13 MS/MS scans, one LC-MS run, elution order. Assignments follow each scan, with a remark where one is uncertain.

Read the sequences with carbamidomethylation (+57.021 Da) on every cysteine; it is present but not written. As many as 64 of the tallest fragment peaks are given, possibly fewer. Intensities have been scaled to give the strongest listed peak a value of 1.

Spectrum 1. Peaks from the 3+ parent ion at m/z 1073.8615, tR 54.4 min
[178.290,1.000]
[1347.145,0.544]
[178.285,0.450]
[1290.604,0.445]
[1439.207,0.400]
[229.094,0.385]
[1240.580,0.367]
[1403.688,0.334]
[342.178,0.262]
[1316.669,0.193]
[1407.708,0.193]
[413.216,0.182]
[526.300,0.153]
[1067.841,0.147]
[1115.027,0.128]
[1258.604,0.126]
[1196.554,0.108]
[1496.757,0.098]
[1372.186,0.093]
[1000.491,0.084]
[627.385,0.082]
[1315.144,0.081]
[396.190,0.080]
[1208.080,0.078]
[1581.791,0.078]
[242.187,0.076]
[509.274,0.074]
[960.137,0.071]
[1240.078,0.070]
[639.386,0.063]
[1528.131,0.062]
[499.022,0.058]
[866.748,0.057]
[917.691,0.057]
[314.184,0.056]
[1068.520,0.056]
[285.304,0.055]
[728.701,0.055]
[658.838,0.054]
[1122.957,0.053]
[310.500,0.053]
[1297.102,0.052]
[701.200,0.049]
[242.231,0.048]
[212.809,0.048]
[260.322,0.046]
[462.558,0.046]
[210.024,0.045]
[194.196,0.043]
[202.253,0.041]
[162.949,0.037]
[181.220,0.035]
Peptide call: NNIAIITSYNDM[Oxidation]LSAHQPYEHYPEIIR via the M+1 peak - highly likely, 90%
PTMs: oxidation on M12
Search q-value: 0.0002
Stretches of unproven order: N10-A15, H16-Q17, Y19-Y22, P23-R27
Peak labels: 1347.145: y22^2; 1290.604: y21^2; 1439.207: y24^2; 229.094: b2; 1240.580: y20^2 isotope; 1403.688: y23^2; 342.178: b3; 1316.669: y10; 413.216: b4; 526.300: b5; 1115.027: y18^2; 1258.604: y21-64^2; 1196.554: y19^2; 1000.491: b18^2; 627.385: y5; 1315.144: y22-64^2; 396.190: b4-17; 1208.080: y20-64^2; 1581.791: y12; 509.274: b5-17; 1240.078: y20^2; 639.386: b6; 314.184: a3; 658.838: y10^2

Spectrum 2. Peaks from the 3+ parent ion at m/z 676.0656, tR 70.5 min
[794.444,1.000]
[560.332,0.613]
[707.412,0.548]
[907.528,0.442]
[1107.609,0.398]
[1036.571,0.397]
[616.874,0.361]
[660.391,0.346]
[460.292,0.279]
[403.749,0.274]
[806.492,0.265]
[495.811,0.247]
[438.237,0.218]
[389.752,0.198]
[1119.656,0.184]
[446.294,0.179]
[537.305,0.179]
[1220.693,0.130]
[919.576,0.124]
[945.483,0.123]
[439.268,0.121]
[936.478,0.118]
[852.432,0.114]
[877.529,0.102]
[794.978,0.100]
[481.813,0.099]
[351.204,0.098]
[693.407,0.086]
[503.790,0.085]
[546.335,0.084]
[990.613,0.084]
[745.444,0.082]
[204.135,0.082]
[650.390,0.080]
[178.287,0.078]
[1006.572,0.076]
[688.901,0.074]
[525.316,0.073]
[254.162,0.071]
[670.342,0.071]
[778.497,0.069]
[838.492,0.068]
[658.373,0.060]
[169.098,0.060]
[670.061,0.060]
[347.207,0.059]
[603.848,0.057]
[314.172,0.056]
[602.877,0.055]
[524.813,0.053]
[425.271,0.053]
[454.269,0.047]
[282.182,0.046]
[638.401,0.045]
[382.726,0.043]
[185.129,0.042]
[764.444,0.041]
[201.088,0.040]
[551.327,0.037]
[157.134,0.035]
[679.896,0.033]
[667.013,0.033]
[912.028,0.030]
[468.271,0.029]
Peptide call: RPKE[Methyl]PAILAEISGIVSFGK - more likely than not, 70%; RPK[Methyl]EPAILAEISGIVSFGK - less likely, 10%; R[Methyl]PKEPAILAEISGIVSFGK - less likely, 5%
The doubt is over which residue is modified.
Peak labels, taking the likeliest candidate: 794.444: y8; 560.332: b10^2; 707.412: y7; 907.528: y9; 1107.609: y11; 1036.571: y10; 616.874: b11^2; 660.391: b12^2; 460.292: b8^2; 403.749: b7^2; 806.492: b7; 495.811: b9^2; 438.237: y4; 1119.656: b10; 537.305: y5; 1220.693: y12; 919.576: b8; 794.978: b15^2; 351.204: y3; 693.407: b6; 990.613: b9; 745.444: b14^2; 204.135: y2; 650.390: y6; 688.901: b13^2; 525.316: b4; 254.162: b2; 778.497: a7; 838.492: b16^2; 169.098: int(PA); 670.061: prec-18^3; 347.207: b6^2; 314.172: int(LAE); 454.269: y9^2; 282.182: int(PAI); 185.129: int(AI); 201.088: int(AE); 551.327: b10-18^2; 157.134: int(AI-28); 679.896: b13-18^2; 912.028: b17^2

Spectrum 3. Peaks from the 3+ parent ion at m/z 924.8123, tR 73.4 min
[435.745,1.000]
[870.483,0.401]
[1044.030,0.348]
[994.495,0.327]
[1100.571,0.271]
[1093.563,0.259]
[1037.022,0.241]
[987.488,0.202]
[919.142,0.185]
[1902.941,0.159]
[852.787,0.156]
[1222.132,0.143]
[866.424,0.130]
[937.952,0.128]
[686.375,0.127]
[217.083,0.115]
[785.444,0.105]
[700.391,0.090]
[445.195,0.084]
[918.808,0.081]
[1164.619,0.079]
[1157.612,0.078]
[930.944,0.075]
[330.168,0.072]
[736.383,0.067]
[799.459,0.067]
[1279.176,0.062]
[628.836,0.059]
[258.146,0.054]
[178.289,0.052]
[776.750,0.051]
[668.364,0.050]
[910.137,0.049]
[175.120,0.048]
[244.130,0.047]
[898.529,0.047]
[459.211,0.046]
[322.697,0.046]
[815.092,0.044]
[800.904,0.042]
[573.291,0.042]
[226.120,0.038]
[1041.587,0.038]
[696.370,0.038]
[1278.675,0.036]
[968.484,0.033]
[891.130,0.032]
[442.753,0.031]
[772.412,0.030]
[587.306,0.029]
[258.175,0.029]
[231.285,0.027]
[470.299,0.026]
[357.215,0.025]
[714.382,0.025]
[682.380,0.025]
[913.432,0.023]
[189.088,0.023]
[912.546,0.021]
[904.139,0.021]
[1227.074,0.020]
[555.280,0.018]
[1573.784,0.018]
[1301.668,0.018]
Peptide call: TDLDKLVIE[Methyl]METNGTIDPEEAIRR - highly likely, 85%; anything else - less likely, 15%
PTMs: methylation on E9
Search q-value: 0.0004
Stretches of unproven order: T12-N13, T15-D17, P18-E19, A21-R23
Peak labels: 435.745: y7^2; 870.483: y7; 1044.030: y18^2; 994.495: y17^2; 1100.571: y19^2; 919.142: prec-17^3; 1902.941: b17; 852.787: y22^3; 1222.132: y21^2; 866.424: y15^2; 937.952: y16^2; 686.375: b6; 217.083: b2; 785.444: b7; 445.195: b4; 918.808: prec-18^3; 1164.619: y20^2; 330.168: b3; 736.383: y13^2; 1279.176: y22^2 isotope; 628.836: y11^2; 668.364: b6-18; 175.120: y1; 244.130: int(DK); 898.529: b8; 322.697: y5^2; 815.092: y21^3; 800.904: y14^2; 573.291: b5; 1041.587: b9; 696.370: int(PEEAIR); 1278.675: y22^2; 968.484: y8-17; 891.130: y23^3; 258.175: y4^2; 470.299: int(LDKL); 357.215: int(LDK); 189.088: a2; 555.280: b5-18; 1573.784: b14; 1301.668: b11

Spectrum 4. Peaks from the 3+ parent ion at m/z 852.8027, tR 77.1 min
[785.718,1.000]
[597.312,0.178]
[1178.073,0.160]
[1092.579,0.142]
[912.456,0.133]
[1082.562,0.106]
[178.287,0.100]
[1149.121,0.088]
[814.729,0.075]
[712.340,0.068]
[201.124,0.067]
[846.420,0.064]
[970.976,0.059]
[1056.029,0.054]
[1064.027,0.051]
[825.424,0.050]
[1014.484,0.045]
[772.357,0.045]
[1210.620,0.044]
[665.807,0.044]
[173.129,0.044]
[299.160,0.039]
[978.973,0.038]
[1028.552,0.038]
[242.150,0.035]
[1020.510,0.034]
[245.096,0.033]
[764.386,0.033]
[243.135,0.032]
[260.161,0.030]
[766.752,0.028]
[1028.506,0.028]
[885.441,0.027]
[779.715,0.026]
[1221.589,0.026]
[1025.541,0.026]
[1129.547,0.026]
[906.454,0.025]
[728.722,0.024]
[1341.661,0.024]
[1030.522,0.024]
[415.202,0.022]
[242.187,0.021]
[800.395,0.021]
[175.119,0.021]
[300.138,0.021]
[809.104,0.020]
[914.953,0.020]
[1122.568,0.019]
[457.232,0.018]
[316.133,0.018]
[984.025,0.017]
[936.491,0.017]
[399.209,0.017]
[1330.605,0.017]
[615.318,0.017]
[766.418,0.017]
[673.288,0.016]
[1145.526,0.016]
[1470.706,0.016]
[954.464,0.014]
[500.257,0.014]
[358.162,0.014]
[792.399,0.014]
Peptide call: IDEVVVFHPLGEQHIASIAQIQL - highly likely, 90%
PTMs: none
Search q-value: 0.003
Stretches of unproven order: I1-E3, V5-S17, I18-A19, Q22-L23
Peak labels: 1092.579: b20^2; 1149.121: b21^2; 201.124: a2; 1028.552: b19^2; 242.150: y2-18; 243.135: y2-17; 260.161: y2; 457.232: b4; 984.025: b18-18^2; 936.491: b17^2; 358.162: b3; 792.399: b14-17^2

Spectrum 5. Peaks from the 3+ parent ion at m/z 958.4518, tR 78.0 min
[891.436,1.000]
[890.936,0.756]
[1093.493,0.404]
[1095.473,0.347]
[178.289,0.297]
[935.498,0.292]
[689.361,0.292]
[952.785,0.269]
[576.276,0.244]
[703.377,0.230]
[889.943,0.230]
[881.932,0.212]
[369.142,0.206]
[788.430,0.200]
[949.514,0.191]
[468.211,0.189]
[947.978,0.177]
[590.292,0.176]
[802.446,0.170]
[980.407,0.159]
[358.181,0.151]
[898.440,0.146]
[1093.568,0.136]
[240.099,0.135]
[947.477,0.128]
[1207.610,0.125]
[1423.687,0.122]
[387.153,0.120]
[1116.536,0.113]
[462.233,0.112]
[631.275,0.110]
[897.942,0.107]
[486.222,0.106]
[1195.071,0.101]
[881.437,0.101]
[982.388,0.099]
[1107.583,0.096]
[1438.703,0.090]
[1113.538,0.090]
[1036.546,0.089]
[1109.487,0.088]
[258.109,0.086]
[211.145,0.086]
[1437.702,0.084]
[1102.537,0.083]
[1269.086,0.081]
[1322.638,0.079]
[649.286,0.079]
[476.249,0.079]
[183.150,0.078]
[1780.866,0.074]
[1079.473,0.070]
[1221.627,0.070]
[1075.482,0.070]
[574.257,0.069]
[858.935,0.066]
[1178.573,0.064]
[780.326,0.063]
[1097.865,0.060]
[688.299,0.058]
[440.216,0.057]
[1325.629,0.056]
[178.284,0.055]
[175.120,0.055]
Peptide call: EQEVYMGE[Methyl]IPLM[Oxidation]TDNGTFVINGTER - highly likely, 85%; anything else - less likely, 15%
PTMs: methylation on E8 and oxidation on M12
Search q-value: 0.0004
Stretches of unproven order: E1-Q2, G7-E8, P10-M12, G22-E24
Peak labels: 891.436: y16^2 isotope; 890.936: y16^2; 1093.493: b9; 935.498: y8; 689.361: y6; 952.785: prec-17^3; 576.276: y5; 881.932: y16-18^2; 369.142: b3-18; 788.430: y7; 468.211: b4-18; 947.978: y17^2 isotope; 980.407: b8; 358.181: int(PLM[Oxidation]); 1093.568: y10; 240.099: b2-18; 947.477: y17^2; 1207.610: y11; 1423.687: y13; 387.153: b3; 462.233: y4; 631.275: b5-18; 486.222: b4; 1036.546: y9; 258.109: b2; 211.145: int(IP); 1322.638: y12; 649.286: b5; 183.150: int(IP-28); 1780.866: y16; 1075.482: b9-18; 574.257: int(PLM[Oxidation]TD); 858.935: y16-64^2; 780.326: b6; 688.299: int(PLM[Oxidation]TDN); 175.120: y1

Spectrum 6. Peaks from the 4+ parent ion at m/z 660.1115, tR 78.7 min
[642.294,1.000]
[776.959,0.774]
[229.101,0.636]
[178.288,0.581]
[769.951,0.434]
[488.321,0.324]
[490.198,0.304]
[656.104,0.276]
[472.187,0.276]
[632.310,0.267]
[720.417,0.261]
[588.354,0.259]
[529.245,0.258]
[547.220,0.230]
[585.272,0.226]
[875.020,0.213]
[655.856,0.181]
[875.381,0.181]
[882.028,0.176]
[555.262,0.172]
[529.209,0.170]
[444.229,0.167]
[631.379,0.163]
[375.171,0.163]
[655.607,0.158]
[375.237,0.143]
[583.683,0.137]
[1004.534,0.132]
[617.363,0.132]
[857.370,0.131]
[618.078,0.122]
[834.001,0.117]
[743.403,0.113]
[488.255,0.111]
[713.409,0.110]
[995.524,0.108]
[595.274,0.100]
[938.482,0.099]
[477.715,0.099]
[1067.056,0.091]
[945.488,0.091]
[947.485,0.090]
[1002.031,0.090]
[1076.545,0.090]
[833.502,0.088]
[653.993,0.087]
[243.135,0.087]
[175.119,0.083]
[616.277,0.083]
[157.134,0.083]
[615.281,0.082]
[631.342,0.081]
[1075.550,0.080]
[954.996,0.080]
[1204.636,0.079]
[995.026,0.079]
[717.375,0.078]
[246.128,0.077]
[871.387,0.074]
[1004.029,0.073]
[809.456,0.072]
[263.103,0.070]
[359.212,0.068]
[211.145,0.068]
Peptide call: EEKPEFDPILLRPVDDLE[Methyl]LTVR - about even, 40%; anything else - about even, 60%
Peak labels: 776.959: y13^2; 488.321: y4; 656.104: prec-17^4 isotope; 720.417: y12^2; 588.354: y15^3; 655.856: prec-17^4; 875.381: b7; 882.028: y15^2; 631.379: y5; 655.607: prec-18^4; 375.237: y3; 1004.534: b17^2 isotope; 857.370: b7-18; 834.001: y14^2 isotope; 995.524: b17-17^2; 595.274: b5-18; 938.482: b16-18^2; 477.715: b8-18^2; 947.485: b16^2; 833.502: y14^2; 175.119: y1; 1075.550: b18^2; 995.026: b17-18^2; 717.375: b18^3; 1004.029: b17^2

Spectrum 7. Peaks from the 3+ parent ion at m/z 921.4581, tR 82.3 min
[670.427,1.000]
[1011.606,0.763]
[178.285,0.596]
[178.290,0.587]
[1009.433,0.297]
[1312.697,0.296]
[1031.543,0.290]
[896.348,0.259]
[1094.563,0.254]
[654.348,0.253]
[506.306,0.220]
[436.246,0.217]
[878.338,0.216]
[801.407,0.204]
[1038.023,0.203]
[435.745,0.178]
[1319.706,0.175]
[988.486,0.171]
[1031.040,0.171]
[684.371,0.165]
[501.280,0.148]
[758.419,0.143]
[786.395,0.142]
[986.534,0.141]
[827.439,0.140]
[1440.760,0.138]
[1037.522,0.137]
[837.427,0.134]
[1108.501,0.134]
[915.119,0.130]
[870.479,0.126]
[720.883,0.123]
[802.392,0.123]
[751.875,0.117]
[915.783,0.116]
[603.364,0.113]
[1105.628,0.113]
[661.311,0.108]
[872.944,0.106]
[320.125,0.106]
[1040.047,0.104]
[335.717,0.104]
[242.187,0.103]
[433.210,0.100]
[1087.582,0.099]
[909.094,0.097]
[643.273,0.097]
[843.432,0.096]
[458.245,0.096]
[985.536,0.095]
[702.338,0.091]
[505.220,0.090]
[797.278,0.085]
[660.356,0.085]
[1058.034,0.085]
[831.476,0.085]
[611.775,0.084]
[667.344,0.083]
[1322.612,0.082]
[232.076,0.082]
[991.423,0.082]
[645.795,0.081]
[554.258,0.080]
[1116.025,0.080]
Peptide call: CAFSDDTVIVNVQGDEPMIPATIIR via the M+1 peak - highly likely, 90%
PTMs: only the fixed ones
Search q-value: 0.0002
Stretches of unproven order: C1-A2, F3-T7, N11-V12, G14-E16, P17-I19, P20-R25
Peak labels: 670.427: y6; 1011.606: y9; 1009.433: b9; 1312.697: y12; 896.348: b8; 506.306: y9^2; 878.338: b8-18; 827.439: y15^2; 1440.760: y13; 1108.501: b10; 915.119: prec-18^3; 720.883: y13^2; 335.717: y6^2; 797.278: b7; 232.076: b2; 991.423: b9-18

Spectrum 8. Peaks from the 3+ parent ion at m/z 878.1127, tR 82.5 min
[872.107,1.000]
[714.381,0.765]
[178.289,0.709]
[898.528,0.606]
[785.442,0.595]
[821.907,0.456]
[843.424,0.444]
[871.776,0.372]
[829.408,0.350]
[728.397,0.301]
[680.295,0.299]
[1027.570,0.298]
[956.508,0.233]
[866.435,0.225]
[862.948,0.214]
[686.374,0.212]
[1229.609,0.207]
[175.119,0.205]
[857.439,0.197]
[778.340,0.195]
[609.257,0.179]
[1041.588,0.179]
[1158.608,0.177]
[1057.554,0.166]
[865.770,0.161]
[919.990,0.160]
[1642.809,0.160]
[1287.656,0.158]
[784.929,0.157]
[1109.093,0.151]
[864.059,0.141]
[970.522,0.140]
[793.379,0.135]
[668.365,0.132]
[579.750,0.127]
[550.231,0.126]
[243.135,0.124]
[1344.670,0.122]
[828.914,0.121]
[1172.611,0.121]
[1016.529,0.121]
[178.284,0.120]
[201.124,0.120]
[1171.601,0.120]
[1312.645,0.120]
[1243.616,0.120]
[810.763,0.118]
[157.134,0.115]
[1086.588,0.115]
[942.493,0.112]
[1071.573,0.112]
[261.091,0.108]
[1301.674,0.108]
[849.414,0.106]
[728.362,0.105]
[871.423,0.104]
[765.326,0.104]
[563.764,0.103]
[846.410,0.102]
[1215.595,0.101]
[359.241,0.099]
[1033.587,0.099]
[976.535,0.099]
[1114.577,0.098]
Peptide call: unassigned

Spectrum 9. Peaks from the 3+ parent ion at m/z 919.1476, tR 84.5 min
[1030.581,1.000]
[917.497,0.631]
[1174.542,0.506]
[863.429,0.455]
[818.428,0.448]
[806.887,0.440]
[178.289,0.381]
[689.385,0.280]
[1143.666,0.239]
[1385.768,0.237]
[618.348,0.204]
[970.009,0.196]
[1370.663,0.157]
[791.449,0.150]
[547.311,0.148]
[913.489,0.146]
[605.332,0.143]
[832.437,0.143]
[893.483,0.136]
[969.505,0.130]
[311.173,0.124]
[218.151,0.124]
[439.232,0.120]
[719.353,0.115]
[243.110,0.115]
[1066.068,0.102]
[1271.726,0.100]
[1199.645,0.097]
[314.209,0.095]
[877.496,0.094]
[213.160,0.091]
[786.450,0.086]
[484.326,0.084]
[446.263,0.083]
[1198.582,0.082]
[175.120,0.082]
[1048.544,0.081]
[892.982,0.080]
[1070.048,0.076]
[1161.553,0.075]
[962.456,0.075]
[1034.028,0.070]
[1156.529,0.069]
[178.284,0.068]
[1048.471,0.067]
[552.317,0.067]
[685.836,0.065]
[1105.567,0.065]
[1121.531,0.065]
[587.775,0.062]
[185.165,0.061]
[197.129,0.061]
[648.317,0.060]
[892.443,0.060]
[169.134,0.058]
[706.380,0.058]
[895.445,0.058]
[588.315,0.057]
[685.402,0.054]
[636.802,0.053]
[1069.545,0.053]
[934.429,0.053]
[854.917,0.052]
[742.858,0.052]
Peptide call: LVTYQTDAN[Ammonia-loss]GQPVNQILVEAATDIAK - about even, 60%; LVTYQTDANGQ[Ammonia-loss]PVNQILVEAATDIAK - less likely, 15%; anything else - less likely, 25%
The doubt is over which residue is modified.
Peak labels, taking the likeliest candidate: 1030.581: y10; 917.497: y9; 1174.542: b11; 818.428: y8; 689.385: y7; 1143.666: y11; 1385.768: y13; 618.348: y6; 1370.663: b13; 791.449: y15^2; 547.311: y5; 605.332: b5; 311.173: int(PVN); 218.151: y2; 439.232: int(QPVN); 243.110: int(NQ); 1271.726: y12; 314.209: b3; 213.160: b2; 446.263: y4; 1156.529: b11-18; 552.317: int(PVNQI); 185.165: a2; 197.129: int(PV); 892.443: b8; 169.134: int(PV-28); 706.380: b6

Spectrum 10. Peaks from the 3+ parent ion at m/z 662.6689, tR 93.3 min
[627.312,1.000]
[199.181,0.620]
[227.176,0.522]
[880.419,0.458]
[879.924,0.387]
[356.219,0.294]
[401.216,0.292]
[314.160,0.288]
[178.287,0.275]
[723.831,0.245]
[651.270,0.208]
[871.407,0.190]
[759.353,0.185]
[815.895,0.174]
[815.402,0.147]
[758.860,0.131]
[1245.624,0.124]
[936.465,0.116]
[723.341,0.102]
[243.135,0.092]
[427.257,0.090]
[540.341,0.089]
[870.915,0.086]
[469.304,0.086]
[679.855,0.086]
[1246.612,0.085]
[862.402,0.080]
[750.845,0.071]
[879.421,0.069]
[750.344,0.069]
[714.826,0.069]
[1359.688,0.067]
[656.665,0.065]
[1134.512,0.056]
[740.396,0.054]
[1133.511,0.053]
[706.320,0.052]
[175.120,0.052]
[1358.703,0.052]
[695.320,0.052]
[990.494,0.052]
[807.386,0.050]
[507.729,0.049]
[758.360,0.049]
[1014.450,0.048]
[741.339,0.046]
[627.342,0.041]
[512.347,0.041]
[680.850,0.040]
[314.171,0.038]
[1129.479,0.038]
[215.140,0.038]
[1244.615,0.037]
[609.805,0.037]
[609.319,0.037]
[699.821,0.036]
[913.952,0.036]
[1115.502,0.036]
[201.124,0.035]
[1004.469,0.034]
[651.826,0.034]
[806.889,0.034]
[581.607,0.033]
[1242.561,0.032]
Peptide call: ILELAGFLDSYIPEPER, carrying an aluminium ion in place of three protons (+23.958 Da) at an undetermined site - highly likely, 90%
Peak labels: 627.312: y5; 199.181: a2; 227.176: b2; 880.419: y15^2; 356.219: b3; 401.216: y3; 314.160: y5^2; 723.831: y12^2; 871.407: y15-18^2; 759.353: y13^2; 815.895: y14^2; 243.135: int(LE); 427.257: int(LELA); 540.341: b5; 469.304: b4; 750.845: y13-18^2 isotope; 750.344: y13-18^2; 714.826: y12-18^2; 1359.688: b12; 656.665: prec-18^3; 740.396: y6; 175.120: y1; 695.320: y11^2; 990.494: y8; 807.386: y14-18^2 isotope; 512.347: a5; 314.171: int(ELA); 1129.479: y9; 215.140: int(LE-28); 806.889: y14-18^2; 1242.561: y10

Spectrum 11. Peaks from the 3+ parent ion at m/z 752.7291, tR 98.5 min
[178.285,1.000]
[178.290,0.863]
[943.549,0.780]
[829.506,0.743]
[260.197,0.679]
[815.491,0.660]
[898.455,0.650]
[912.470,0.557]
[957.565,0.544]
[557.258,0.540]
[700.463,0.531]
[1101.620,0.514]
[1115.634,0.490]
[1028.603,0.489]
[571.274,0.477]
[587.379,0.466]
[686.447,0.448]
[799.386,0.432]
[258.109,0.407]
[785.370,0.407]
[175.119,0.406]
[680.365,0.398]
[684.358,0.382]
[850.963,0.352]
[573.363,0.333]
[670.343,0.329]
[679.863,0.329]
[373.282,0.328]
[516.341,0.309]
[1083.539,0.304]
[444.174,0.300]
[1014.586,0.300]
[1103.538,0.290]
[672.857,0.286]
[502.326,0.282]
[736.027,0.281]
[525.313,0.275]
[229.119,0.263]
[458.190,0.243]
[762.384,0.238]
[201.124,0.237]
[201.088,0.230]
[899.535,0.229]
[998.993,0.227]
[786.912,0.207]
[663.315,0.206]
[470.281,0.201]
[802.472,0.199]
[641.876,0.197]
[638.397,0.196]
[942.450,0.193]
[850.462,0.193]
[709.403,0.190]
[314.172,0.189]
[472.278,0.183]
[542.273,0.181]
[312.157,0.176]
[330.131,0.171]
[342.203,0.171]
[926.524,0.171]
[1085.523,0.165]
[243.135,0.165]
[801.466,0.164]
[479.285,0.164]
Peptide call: unidentified

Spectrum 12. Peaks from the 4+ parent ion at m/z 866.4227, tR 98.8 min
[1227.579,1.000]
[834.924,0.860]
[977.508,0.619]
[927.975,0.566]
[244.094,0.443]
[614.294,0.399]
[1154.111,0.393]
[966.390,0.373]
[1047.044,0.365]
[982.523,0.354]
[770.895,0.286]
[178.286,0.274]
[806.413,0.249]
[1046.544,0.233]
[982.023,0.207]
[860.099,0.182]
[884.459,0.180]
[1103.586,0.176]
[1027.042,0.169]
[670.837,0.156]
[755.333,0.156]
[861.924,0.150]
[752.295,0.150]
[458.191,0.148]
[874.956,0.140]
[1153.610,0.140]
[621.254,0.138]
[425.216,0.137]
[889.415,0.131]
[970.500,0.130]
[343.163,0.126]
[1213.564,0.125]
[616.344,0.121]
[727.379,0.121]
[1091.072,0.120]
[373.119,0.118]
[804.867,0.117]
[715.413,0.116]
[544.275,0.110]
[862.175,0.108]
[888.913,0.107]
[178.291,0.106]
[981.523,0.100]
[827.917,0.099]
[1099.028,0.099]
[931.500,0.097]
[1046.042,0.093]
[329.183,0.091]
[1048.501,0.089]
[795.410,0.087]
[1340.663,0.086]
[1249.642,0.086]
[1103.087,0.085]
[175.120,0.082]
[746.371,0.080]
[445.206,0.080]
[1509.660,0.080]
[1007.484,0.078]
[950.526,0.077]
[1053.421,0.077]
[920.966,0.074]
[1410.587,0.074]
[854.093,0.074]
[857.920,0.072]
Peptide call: no peptide assigned

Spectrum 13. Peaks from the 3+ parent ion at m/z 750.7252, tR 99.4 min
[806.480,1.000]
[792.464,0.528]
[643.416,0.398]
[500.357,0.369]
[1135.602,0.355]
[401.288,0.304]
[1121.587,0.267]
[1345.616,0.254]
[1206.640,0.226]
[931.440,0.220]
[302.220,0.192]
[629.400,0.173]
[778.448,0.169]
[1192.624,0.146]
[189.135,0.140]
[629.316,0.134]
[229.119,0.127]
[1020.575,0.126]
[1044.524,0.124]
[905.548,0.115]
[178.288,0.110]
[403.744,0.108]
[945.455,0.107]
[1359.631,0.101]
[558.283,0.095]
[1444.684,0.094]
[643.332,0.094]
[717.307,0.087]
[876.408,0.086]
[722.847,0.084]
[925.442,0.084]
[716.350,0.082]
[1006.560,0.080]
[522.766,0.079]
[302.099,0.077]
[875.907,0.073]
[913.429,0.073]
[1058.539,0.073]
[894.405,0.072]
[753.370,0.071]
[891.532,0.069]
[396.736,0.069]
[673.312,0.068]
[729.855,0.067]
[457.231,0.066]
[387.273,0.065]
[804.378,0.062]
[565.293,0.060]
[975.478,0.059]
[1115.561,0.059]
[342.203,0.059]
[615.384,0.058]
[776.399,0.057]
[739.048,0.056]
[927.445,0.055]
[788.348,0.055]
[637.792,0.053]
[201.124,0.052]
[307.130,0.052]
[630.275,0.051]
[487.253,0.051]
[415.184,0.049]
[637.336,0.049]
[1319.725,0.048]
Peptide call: LDLDTASSQLADDVYE[Methyl]VVLR[Methyl] - highly likely, 85%; anything else - less likely, 15%
PTMs: methylation on E16 and methylation on R20
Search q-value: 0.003
Stretches of unproven order: L1-D2, S8-Q9
Peak labels: 806.480: y6; 643.416: y5; 500.357: y4; 1135.602: y9; 401.288: y3; 1345.616: b13; 1206.640: y10; 931.440: b9; 302.220: y2; 189.135: y1; 629.316: b6; 229.119: b2; 1020.575: y8; 1044.524: b10; 905.548: y7; 403.744: y6^2; 558.283: b5; 1444.684: b14; 716.350: b7; 302.099: int(ADD); 913.429: b9-18; 457.231: b4; 1115.561: b11; 342.203: b3; 201.124: a2; 307.130: int(YE[Methyl]); 415.184: int(LADD); 1319.725: y11

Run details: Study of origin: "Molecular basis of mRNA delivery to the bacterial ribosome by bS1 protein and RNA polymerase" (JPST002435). The sample comes from Escherichia coli. The sample: fraction: peptide SEC fraction 7. Cleavage enzyme: trypsin. Instrument: Orbitrap Fusion Lumos; fragmentation: HCD.